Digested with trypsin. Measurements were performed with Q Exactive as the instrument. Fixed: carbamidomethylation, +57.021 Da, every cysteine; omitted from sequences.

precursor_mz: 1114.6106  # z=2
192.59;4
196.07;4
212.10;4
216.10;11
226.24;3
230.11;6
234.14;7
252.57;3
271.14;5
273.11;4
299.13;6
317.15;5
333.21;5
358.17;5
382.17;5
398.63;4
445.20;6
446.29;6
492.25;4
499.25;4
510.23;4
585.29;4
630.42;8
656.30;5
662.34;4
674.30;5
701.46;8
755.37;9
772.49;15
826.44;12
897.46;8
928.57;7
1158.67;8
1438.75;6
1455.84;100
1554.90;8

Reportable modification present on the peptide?
No, none.

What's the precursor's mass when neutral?
In daltons, 2227.207, from (m/z − 1.00728) × 2.

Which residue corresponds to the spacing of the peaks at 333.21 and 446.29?
That is a gap of 113.08, so it matches leucine or isoleucine (L/I) (residue mass 113.08).

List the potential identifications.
{"AASQSTQVPTVTEGVAAALLVSK": "secure, 99%"}

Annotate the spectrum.
y2+ +SK = 234.14, y3+ +V = 333.21, y4+ +L = 446.29, y6+ +AL = 630.42, y7+ +A = 701.46, y8+ +A = 772.49, y10+ +GV = 928.57, y12+ +TE = 1158.67, y15+ +PTV = 1455.84, y16+ +V = 1554.90, b3+ +AAS = 230.11, b4+ +Q = 358.17, b5+ +S = 445.20, b7+ +TQ = 674.30, b3-H2O+ = 212.10, b7-H2O+ = 656.30, b8-H2O+ = 755.37, int(SQ) = 216.10, int(QST-H2O) = 299.13, int(QST) = 317.15, int(PTVTEG) = 585.29